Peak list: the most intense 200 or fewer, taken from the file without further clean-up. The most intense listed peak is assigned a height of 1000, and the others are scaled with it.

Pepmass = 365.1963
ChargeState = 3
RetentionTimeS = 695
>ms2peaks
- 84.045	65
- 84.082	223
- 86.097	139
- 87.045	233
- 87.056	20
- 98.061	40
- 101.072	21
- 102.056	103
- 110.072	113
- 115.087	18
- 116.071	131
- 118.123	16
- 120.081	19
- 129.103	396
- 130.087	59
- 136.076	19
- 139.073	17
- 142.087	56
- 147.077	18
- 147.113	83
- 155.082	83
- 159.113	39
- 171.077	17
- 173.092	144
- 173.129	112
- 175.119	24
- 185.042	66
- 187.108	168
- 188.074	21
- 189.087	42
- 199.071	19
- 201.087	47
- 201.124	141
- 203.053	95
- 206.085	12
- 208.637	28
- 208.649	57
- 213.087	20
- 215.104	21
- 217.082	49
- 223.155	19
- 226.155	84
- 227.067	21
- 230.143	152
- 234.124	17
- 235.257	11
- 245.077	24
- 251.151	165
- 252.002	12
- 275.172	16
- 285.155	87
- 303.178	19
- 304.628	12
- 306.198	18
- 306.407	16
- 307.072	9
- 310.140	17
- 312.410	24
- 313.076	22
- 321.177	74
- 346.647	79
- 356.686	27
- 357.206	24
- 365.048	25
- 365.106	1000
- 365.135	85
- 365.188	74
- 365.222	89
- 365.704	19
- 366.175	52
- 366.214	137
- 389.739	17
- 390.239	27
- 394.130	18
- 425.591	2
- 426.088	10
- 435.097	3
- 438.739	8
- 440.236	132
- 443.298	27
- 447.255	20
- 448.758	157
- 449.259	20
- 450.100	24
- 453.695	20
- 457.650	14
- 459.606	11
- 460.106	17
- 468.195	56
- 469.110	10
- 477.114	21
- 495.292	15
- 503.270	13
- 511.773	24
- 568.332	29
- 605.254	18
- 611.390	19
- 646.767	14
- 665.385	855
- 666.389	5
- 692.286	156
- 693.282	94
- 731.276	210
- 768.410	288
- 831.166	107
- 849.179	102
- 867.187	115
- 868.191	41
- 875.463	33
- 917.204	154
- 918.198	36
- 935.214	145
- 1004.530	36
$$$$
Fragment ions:
* 665.385 = y5
* 84.082 = imm. K-NH3
* 173.092 = a2
* 86.097 = imm. L/I
* 440.236 = y3
* 110.072 = imm. H
* 102.056 = imm. E
* 84.045 = imm. E-H2O
* 201.087 = b2
* 1004.530 = y8-H2O
* 568.332 = y4
* 511.773 = y8++
* 101.072 = imm. Q
* 447.255 = y7++
* 303.178 = y2
* 147.077 = y1
* 389.739 = y6++
* 438.739 = y7-NH3++
* 666.389 = y5 iso1
Interpretation: AEDIPKHRQ
ID confidence: 0.99
Mods: none
Molecular formula: C46H76N16O15
Calculated monoisotopic mass: 1092.5676 Da
Precursor mass error: -0.5 ppm
Explained intensity: 24%
Bond coverage: 8 of 8
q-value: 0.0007
Species: Homo sapiens
Stretches of unproven order: none

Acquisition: Sample species: Homo sapiens. The sample: material: lung tumor tissue; clinical group: non-small cell lung carcinoma; extract: MHC class I immunoprecipitation (W6/32), eluted peptides. There was no protease digestion in this experiment. Measured on orbitrap.